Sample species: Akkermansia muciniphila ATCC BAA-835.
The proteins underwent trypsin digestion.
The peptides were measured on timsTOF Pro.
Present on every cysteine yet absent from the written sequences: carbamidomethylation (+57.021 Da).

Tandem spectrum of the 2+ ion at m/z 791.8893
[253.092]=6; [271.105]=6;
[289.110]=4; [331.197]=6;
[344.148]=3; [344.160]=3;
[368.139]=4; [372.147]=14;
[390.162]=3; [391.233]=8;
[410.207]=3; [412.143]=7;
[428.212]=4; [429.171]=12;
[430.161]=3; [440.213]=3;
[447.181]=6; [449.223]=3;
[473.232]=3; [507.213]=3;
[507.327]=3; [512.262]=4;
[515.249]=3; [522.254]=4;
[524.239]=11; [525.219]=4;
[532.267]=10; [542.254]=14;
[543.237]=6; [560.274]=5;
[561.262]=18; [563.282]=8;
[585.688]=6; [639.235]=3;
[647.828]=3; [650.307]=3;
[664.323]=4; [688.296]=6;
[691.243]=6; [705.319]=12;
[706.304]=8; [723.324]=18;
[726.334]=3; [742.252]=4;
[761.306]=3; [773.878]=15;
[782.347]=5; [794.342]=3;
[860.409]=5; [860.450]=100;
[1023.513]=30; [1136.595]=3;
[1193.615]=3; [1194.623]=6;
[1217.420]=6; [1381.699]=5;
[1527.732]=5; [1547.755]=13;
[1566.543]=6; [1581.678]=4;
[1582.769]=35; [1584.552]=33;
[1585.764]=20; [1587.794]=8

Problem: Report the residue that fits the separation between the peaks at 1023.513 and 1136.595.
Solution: The gap comes to 113.082. The residue that fits is leucine or isoleucine (L/I), residue mass 113.084.

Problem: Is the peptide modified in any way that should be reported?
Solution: Nope.

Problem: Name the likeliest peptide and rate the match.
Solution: NSSTGLYPVTGDPFK (high, 99%)

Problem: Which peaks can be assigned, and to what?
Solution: b3-H2O 271.105, b3 289.110, b4-H2O 372.147, b4 390.162, y3 391.233, b5-H2O 429.171, b5-NH3 430.161, b5 447.181, y9^2 512.262, b6-H2O 542.254, b6-NH3 543.237, b6 560.274, y5 563.282, y12^2 647.828, y6 664.323, b7-H2O 705.319, b7-NH3 706.304, b7 723.324, y8 860.450, y9 1023.513, y10 1136.595, y11 1193.615, y13 1381.699, precursor 1582.769

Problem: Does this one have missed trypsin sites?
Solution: No, none.

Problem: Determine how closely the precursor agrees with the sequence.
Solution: Computed m/z 791.8910, giving -2.2 ppm error.

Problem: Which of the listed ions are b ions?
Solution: b3, b4, b5, b6 and b7.

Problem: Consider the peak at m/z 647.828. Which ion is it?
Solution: At m/z 647.828 the ion is y12^2, which denotes the last 12 residues (TGLYPVTGDPFK), charge 2+.